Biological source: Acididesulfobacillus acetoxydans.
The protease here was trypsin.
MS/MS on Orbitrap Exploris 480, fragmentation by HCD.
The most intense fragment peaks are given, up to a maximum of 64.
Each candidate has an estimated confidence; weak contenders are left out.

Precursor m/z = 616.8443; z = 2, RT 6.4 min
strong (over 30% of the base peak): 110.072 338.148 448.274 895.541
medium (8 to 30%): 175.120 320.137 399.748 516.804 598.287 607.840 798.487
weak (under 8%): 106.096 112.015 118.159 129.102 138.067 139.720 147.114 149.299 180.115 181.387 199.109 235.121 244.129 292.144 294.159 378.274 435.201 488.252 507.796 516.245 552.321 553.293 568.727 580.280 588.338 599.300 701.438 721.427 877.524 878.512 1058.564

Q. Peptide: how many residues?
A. 11 amino acid residues.

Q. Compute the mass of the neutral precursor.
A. The calculation (m/z − 1.00728) × 2 returns 1231.674 Da.

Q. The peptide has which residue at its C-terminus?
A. Arginine, symbol R.

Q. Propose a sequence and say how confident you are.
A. EAHPPLAKVDR
How sure: high, 99%

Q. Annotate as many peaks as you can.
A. {"175.12": "y1 +R", "701.44": "y6", "798.49": "y7 +P", "399.75": "y7(2+)", "895.54": "y8 +P", "448.27": "y8(2+)", "516.80": "y9(2+) +H", "552.32": "y10(2+) +A", "338.15": "b3 +EAH", "435.20": "b4 +P", "1058.56": "b10", "877.52": "y8-H2O", "878.51": "y8-NH3", "507.80": "y9-H2O(2+)", "320.14": "b3-H2O", "607.84": "precursor-H2O(2+)", "235.12": "internal HP", "110.07": "immonium H"}

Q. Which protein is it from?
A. 4Fe-4S ferredoxin iron-sulfur binding domain protein (DEACI_2638, A0A8S0XXX1), residues 47 to 57.

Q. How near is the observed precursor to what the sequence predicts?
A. Calc. m/z 616.8409, error +5.5 ppm.

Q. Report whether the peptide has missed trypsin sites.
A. After K8; 1 in total.